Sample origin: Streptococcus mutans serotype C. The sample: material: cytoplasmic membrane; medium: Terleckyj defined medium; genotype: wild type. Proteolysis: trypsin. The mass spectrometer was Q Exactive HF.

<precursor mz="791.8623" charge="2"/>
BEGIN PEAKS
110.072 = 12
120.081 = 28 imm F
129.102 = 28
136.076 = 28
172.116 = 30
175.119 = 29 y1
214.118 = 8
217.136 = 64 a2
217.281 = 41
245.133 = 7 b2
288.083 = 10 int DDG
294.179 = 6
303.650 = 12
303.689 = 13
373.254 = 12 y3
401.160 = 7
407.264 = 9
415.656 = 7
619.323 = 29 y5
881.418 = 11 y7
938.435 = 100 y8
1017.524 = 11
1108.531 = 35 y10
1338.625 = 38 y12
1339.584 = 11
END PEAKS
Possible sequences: {"MIDDGIGFDMDVVR": 0.99}
Mods: none
Bonds covered: 7 of 13
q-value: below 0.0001
Source protein: Sensor histidine kinase (IGS65_005490, A0AAX1K0T8)
Protein's organism: Streptococcus mutans